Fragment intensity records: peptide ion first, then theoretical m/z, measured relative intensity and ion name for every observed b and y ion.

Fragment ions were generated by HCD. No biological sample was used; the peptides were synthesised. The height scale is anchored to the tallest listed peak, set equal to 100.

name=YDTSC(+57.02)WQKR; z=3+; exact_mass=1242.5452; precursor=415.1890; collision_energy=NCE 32
| m/z | Height | annotation |
| :-: | :-: | :-: |
| 175.119 | 53 | y1 |
| 279.098 | 14 | b2 |
| 303.214 | 34 | y2 |
| 309.180 | 7 | y4++ |
| 389.195 | 51 | y5++ |
| 431.272 | 55 | y3 |
| 432.711 | 74 | y6++ |
| 483.235 | 49 | y7++ |
| 540.748 | 40 | y8++ |
| 617.352 | 100 | y4 |
| 777.382 | 66 | y5 |
| 864.414 | 64 | y6 |

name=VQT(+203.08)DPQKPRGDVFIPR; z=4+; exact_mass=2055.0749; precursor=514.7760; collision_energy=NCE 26
| m/z | Height | annotation |
| :-: | :-: | :-: |
| 228.134 | 59 | b2 |
| 272.172 | 1 | y2 |
| 385.256 | 2 | y3 |
| 470.605 | 21 | y12+++ |
| 508.927 | 7 | b12+++ |
| 528.801 | 12 | y9++ |
| 592.849 | 3 | y10++ |
| 631.393 | 6 | y5 |
| 705.404 | 100 | y12++ |
| 762.918 | 20 | y13++ |

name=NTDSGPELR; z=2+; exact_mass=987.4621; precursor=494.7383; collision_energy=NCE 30
| m/z | Height | annotation |
| :-: | :-: | :-: |
| 175.119 | 31 | y1 |
| 216.098 | 44 | b2 |
| 257.653 | 6 | y4++ |
| 288.203 | 25 | y2 |
| 514.298 | 38 | y4 |
| 571.320 | 44 | y5 |
| 658.352 | 88 | y6 |
| 773.379 | 100 | y7 |
| 874.427 | 6 | y8 |

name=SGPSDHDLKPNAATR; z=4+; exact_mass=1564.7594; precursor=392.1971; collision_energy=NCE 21
| m/z | Height | annotation |
| :-: | :-: | :-: |
| 145.061 | 12 | b2 |
| 315.172 | 6 | y6++ |
| 347.204 | 1 | y3 |
| 374.872 | 2 | y10+++ |
| 413.214 | 2 | y11+++ |
| 418.241 | 1 | y4 |
| 435.761 | 5 | y8++ |
| 442.225 | 11 | y12+++ |
| 474.576 | 100 | y13+++ |
| 493.275 | 4 | y9++ |
| 493.583 | 51 | y14+++ |
| 561.804 | 2 | y10++ |
| 619.318 | 2 | y11++ |
| 629.337 | 6 | y6 |
| 662.834 | 3 | y12++ |

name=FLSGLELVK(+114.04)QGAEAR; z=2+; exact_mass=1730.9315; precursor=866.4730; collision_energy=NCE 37
| m/z | Height | annotation |
| :-: | :-: | :-: |
| 175.119 | 16 | y1 |
| 246.156 | 34 | y2 |
| 261.160 | 24 | b2 |
| 348.192 | 4 | b3 |
| 375.199 | 8 | y3 |
| 405.213 | 10 | b4 |
| 437.230 | 3 | y7++ |
| 446.236 | 5 | y4 |
| 486.765 | 2 | y8++ |
| 503.257 | 43 | y5 |
| 518.297 | 5 | b5 |
| 631.316 | 46 | y6 |
| 647.340 | 7 | b6 |
| 679.377 | 2 | b12++ |
| 760.424 | 3 | b7 |
| 873.454 | 100 | y7 |
| 972.522 | 80 | y8 |
| 1085.606 | 68 | y9 |
| 1214.649 | 65 | y10 |
| 1327.733 | 14 | y11 |
| 1357.747 | 1 | b12 |
| 1384.754 | 20 | y12 |
| 1471.786 | 45 | y13 |
| 1584.870 | 2 | y14 |

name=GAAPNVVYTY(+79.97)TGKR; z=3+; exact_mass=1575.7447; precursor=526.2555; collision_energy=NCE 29
| m/z | Height | annotation |
| :-: | :-: | :-: |
| 129.066 | 45 | b2 |
| 175.119 | 6 | y1 |
| 200.103 | 19 | b3 |
| 231.145 | 4 | y4++ |
| 352.660 | 1 | y5++ |
| 360.235 | 7 | y3 |
| 403.184 | 7 | y6++ |
| 461.283 | 13 | y4 |
| 484.716 | 30 | y7++ |
| 510.267 | 1 | b6 |
| 534.250 | 29 | y8++ |
| 583.784 | 22 | y9++ |
| 640.805 | 30 | y10++ |
| 689.332 | 100 | y11++ |
| 704.313 | 16 | y5 |
| 724.850 | 23 | y12++ |
| 805.360 | 33 | y6 |
| 968.424 | 72 | y7 |
| 1067.492 | 39 | y8 |
| 1166.561 | 12 | y9 |
| 1280.604 | 4 | y10 |

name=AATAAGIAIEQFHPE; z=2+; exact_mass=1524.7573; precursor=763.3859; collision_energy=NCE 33
| m/z | Height | annotation |
| :-: | :-: | :-: |
| 143.081 | 30 | b2 |
| 148.060 | 3 | y1 |
| 244.129 | 90 | b3 |
| 245.113 | 61 | y2 |
| 315.166 | 67 | b4 |
| 382.172 | 86 | y3 |
| 386.203 | 23 | b5 |
| 443.225 | 45 | b6 |
| 529.241 | 21 | y4 |
| 556.309 | 17 | b7 |
| 657.299 | 21 | y5 |
| 740.430 | 1 | b9 |
| 786.342 | 43 | y6 |
| 869.473 | 5 | b10 |
| 899.426 | 45 | y7 |
| 970.463 | 100 | y8 |
| 1083.547 | 18 | y9 |
| 1140.568 | 70 | y10 |
| 1211.605 | 34 | y11 |
| 1282.643 | 10 | y12 |
| 1383.690 | 2 | y13 |

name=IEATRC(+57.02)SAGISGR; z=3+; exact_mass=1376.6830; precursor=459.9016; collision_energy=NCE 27
| m/z | Height | annotation |
| :-: | :-: | :-: |
| 175.119 | 1 | y1 |
| 243.134 | 12 | b2 |
| 319.172 | 5 | y3 |
| 432.257 | 1 | y4 |
| 482.243 | 2 | y9++ |
| 489.278 | 7 | y5 |
| 532.767 | 8 | y10++ |
| 560.315 | 2 | y6 |
| 568.285 | 100 | y11++ |
| 632.807 | 75 | y12++ |
| 946.441 | 3 | b9 |

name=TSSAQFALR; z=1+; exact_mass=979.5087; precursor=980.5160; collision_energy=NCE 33
| m/z | Height | annotation |
| :-: | :-: | :-: |
| 175.119 | 100 | y1 |
| 288.203 | 10 | y2 |
| 359.240 | 14 | y3 |
| 475.215 | 24 | b5 |
| 622.283 | 22 | b6 |
| 634.367 | 8 | y5 |
| 693.320 | 23 | b7 |
| 705.404 | 14 | y6 |
| 792.436 | 5 | y7 |
| 879.468 | 9 | y8 |

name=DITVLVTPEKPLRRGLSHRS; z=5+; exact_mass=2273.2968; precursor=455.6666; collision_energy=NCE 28
| m/z | Height | annotation |
| :-: | :-: | :-: |
| 106.050 | 3 | y1 |
| 229.118 | 9 | b2 |
| 330.166 | 3 | b3 |
| 429.234 | 4 | b4 |
| 479.280 | 2 | y12+++ |
| 511.630 | 55 | y13+++ |
| 542.318 | 3 | b5 |
| 545.313 | 47 | y14+++ |
| 578.336 | 45 | y15+++ |
| 616.031 | 100 | y16+++ |
| 649.053 | 3 | y17+++ |
| 766.942 | 3 | y13++ |
| 817.466 | 2 | y14++ |

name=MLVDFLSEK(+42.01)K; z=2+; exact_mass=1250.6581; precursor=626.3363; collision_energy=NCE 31
| m/z | Height | annotation |
| :-: | :-: | :-: |
| 147.113 | 11 | y1 |
| 245.132 | 90 | b2 |
| 317.218 | 30 | y2 |
| 344.200 | 10 | b3 |
| 446.261 | 11 | y3 |
| 459.227 | 4 | b4 |
| 533.293 | 48 | y4 |
| 646.377 | 30 | y5 |
| 793.445 | 35 | y6 |
| 908.472 | 85 | y7 |
| 1007.541 | 100 | y8 |
| 1120.625 | 14 | y9 |

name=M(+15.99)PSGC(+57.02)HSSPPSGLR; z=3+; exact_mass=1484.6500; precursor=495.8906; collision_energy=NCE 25
| m/z | Height | annotation |
| :-: | :-: | :-: |
| 175.119 | 3 | y1 |
| 245.095 | 12 | b2 |
| 265.158 | 2 | y5++ |
| 313.685 | 100 | y6++ |
| 332.127 | 1 | b3 |
| 343.623 | 13 | b6++ |
| 345.224 | 2 | y3 |
| 357.201 | 4 | y7++ |
| 387.139 | 20 | b7++ |
| 430.655 | 22 | b8++ |
| 432.257 | 11 | y4 |
| 479.181 | 4 | b9++ |
| 529.309 | 49 | y5 |
| 549.180 | 2 | b5 |
| 549.261 | 1 | y10++ |
| 577.772 | 14 | y11++ |
| 621.288 | 44 | y12++ |
| 626.362 | 71 | y6 |
| 669.815 | 66 | y13++ |
| 686.238 | 3 | b6 |
| 713.394 | 25 | y7 |
| 773.271 | 1 | b7 |
| 800.426 | 13 | y8 |
| 860.303 | 12 | b8 |

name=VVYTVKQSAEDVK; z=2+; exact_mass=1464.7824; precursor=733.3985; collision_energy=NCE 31
| m/z | Height | annotation |
| :-: | :-: | :-: |
| 147.113 | 44 | y1 |
| 199.144 | 37 | b2 |
| 246.181 | 59 | y2 |
| 361.208 | 11 | y3 |
| 362.207 | 11 | b3 |
| 463.255 | 19 | b4 |
| 490.251 | 4 | y4 |
| 552.798 | 15 | y10++ |
| 553.298 | 7 | b10++ |
| 561.288 | 11 | y5 |
| 562.324 | 7 | b5 |
| 634.330 | 100 | y11++ |
| 648.320 | 15 | y6 |
| 683.864 | 19 | y12++ |
| 776.378 | 22 | y7 |
| 818.477 | 7 | b7 |
| 904.473 | 48 | y8 |
| 1003.542 | 26 | y9 |
| 1104.589 | 26 | y10 |
| 1105.589 | 19 | b10 |
| 1220.616 | 30 | b11 |
| 1267.653 | 37 | y11 |
| 1319.684 | 7 | b12 |